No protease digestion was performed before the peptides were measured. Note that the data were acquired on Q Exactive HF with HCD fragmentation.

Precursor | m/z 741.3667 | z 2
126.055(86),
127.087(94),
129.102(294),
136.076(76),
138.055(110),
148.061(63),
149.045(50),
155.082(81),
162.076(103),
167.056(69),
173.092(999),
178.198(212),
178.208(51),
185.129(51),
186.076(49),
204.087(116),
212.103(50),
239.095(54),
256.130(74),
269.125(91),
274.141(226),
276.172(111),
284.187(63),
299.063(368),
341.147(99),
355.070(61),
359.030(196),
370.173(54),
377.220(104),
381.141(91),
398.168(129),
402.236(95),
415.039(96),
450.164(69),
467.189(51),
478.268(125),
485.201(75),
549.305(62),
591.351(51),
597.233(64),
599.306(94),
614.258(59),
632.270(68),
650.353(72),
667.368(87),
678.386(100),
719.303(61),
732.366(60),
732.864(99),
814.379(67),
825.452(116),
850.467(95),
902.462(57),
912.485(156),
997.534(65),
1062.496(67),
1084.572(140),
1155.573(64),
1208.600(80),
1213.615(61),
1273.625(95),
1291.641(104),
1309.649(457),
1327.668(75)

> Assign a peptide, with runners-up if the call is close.
GPNESFSITFKTPG
Match confidence: high, 99%
Not ruled out: -

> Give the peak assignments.
127.087 a2; 155.082 b2; 173.092 y2; 212.103 internal-PN; 256.130 y3-H2O; 269.125 b3; 274.141 y3; 276.172 internal-FK; 341.147 internal-PNE; 370.173 a4; 377.220 internal-TFK; 381.141 b4-NH3; 398.168 b4; 402.236 y4; 467.189 b5-H2O; 478.268 internal-TFKT; 485.201 b5; 549.305 y5; 614.258 b6-H2O; 632.270 b6; 650.353 y6; 719.303 b7; 732.366 prec-H2O^2+; 732.864 prec-NH3^2+; 814.379 b8-H2O; 850.467 y8; 997.534 y9; 1062.496 b10-H2O; 1084.572 y10; 1208.600 b11; 1213.615 y11; 1291.641 b12-H2O; 1309.649 b12; 1327.668 y12

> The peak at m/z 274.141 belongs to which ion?
What appears at m/z 274.141 is y3, namely the last 3 residues (TPG), charge 1+.

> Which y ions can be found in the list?
y2, y3, y4, y5, y6, y8, y9, y10, y11 and y12.